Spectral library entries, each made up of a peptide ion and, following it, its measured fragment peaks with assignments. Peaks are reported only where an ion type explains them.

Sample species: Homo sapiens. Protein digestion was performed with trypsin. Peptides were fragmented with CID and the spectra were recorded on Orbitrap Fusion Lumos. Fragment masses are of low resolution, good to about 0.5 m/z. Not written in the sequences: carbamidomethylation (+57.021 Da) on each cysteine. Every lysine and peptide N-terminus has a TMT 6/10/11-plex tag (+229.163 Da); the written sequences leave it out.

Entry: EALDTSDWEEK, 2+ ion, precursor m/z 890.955
331.26 : 6 "a1"
359.22 : 17 "b1"
376.29 : 19 "y1"
402.36 : 3 "a2"
430.29 : 20 "b2"
505.32 : 18 "y2"
515.41 : 3 "a3"
543.42 : 17 "b3"
634.44 : 9 "y3"
658.42 : 97 "b4"
759.51 : 12 "b5"
802.56 : 6 "y4-H2O"
820.50 : 100 "y4"
821.55 : 5 "y4+i"
828.44 : 3 "b6-H2O"
846.48 : 7 "b6"
882.03 : 22 "p-H2O(2+)"
917.47 : 2 "y5-H2O"
935.57 : 10 "y5"
943.47 : 6 "b7-H2O"
961.57 : 92 "b7"
962.44 : 7 "b7+i"
1022.58 : 16 "y6"
1105.62 : 4 "y7-H2O"
1123.62 : 93 "y7"
1124.63 : 6 "y7+i"
1147.59 : 9 "b8"
1220.54 : 3 "y8-H2O"
1238.65 : 33 "y8"
1276.66 : 20 "b9"
1351.72 : 17 "y9"
1377.76 : 3 "a10"
1405.73 : 20 "b10"
1422.78 : 25 "y10"
1423.67 : 8 "y10+i"
Match confidence: 99%

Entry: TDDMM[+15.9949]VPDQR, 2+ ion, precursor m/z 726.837
286.18 : 6 "y2-NH3"
303.24 : 71 "y2"
446.32 : 12 "b2"
515.31 : 7 "y4"
561.35 : 35 "b3"
718.03 : 22 "p-H2O(2+)"
839.42 : 4 "b5"
874.53 : 7 "y7-H2O"
892.50 : 27 "y7"
938.46 : 16 "b6"
1007.48 : 10 "y8"
1132.56 : 4 "b8-H2O"
1150.57 : 100 "b8"
1278.70 : 4 "b9"
Match confidence: 90%
Alternative assignments: TDDM[+15.9949]MVPDQR (5%)

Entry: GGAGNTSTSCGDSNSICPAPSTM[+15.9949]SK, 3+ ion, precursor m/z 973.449
448.33 : 38 "y6(2+)"
532.29 : 37 "y8(2+)"
610.41 : 9 "y3"
612.41 : 100 "y9(2+)"
668.83 : 9 "y10(2+)"
687.49 : 5 "b6"
748.69 : 11 "b14(2+)"
769.76 : 6 "y12(2+)"
782.96 : 19 "b15-H2O(2+)"
792.10 : 19 "b15(2+)"
839.71 : 40 "b16-H2O(2+)"
875.43 : 16 "b8"
877.42 : 5 "y6-H2O"
895.53 : 51 "y6"
896.48 : 29 "y6+i"
899.17 : 5 "y15(2+)"
928.65 : 36 "b17(2+)"
1063.74 : 72 "y8"
1064.66 : 26 "y8+i"
1223.64 : 72 "y9"
1224.65 : 38 "y9+i"
1294.72 : 10 "b12"
1381.59 : 8 "b13"
1695.79 : 20 "b16"
1855.79 : 6 "b17"
Match confidence: 99%

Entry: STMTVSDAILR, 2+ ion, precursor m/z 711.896
271.18 : 7 "y2-NH3"
317.21 : 6 "b1"
418.21 : 12 "b2"
472.37 : 90 "y4"
549.37 : 10 "b3"
632.35 : 9 "b4-H2O"
650.32 : 13 "b4"
674.58 : 8 "y6"
703.01 : 36 "p-H2O(2+)"
749.49 : 10 "b5"
756.46 : 12 "y7-NH3"
773.47 : 14 "y7"
836.47 : 5 "b6"
874.60 : 11 "y8"
933.49 : 6 "b7-H2O"
951.52 : 100 "b7"
1005.66 : 10 "y9"
1022.56 : 18 "b8"
1106.72 : 15 "y10"
1135.68 : 20 "b9"
1248.77 : 20 "b10"
Match confidence: 99%

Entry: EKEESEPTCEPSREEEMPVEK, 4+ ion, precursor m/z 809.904
351.27 : 10 "y4(2+)"
376.32 : 17 "y1"
423.24 : 9 "b3(2+)"
487.76 : 28 "b4(2+)"
505.35 : 17 "y2"
531.37 : 10 "b5(2+)"
595.90 : 61 "b6(2+)"
604.53 : 8 "y3"
701.51 : 53 "y4"
774.93 : 9 "b9(2+)"
780.48 : 69 "y11(2+)"
798.09 : 11 "y18(3+)"
832.56 : 24 "y5"
836.03 : 6 "y12-H2O(2+)"
839.47 : 46 "b10(2+)"
845.29 : 8 "y12(2+)"
846.18 : 36 "b17(3+)"
925.03 : 11 "y13(2+)"
960.31 : 13 "y20(3+)"
961.58 : 14 "y6"
962.53 : 7 "y6+i"
975.53 : 13 "y14(2+)"
1024.10 : 100 "y15(2+)"
1088.64 : 9 "y16(2+)"
1132.22 : 21 "y17(2+)"
1190.63 : 19 "b6"
1203.00 : 15 "b16(2+)"
1268.66 : 30 "b17(2+)"
Match confidence: 99%